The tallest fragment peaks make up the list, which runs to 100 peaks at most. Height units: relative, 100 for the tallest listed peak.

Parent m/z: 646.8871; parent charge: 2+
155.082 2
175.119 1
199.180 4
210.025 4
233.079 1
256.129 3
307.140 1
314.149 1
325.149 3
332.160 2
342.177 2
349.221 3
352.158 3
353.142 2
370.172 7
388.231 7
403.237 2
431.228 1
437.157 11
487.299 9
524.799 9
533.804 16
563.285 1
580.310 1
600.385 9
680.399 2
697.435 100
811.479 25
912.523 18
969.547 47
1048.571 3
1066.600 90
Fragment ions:
155.082,internal PG
175.119,y1
199.180,a2
256.129,internal PGT
349.221,y7^2
370.172,internal PGTN
388.231,y4
487.299,y5
524.799,y11-H2O^2
533.804,y11^2
580.310,internal PGTNPL
600.385,y6
697.435,y7
811.479,y8
912.523,y9
969.547,y10
1066.600,y11
Best hit: LLPGTNPLVAAAR (confidence 99%)
Modified residues: none; Formula: C58H101N17O16; Calculated mass: 1291.7612 Da; Matched intensity: 90%; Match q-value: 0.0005; Protein: Uncharacterized protein (CHLRE_08g375350v5, A0A2K3DHN3); Position in protein: 22-34; Organism: Chlamydomonas reinhardtii

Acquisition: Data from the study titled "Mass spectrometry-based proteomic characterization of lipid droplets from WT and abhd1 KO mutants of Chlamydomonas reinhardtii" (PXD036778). Sample source (organism): Chlamydomonas reinhardtii. Sample details: material: isolated lipid droplets; treatment: nitrogen starvation; genotype: abhd1-2 knockout. The peptides come from proteins digested with trypsin. What were the spectra measured on? Q Exactive HF.